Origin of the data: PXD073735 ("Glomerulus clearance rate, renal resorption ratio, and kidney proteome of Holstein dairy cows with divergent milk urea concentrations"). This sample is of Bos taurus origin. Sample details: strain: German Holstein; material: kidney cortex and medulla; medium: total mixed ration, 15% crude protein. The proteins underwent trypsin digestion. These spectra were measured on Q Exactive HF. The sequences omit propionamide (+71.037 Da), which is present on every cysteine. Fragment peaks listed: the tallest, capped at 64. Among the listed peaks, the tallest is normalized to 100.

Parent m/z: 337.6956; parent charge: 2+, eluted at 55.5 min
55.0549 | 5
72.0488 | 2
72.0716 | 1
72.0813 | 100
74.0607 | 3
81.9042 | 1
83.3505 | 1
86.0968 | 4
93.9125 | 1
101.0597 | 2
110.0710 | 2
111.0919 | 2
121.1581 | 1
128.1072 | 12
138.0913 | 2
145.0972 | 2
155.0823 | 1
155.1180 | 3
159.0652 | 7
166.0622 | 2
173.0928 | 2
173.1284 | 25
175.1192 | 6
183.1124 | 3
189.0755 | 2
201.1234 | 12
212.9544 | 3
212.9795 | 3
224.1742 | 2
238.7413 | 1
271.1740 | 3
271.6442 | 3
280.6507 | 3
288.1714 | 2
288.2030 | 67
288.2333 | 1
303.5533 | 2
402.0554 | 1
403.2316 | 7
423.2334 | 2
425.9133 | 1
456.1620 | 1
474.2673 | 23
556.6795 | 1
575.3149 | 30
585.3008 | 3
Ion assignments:
imm. V 72.0813
imm. T 74.0607
a2 173.1284
b2-H2O 183.1124
b2 201.1234
y5 474.2673
y6 575.3149
Candidates: {"VTNGVGK": "tentative"}
Neutral mass: 673.377 Da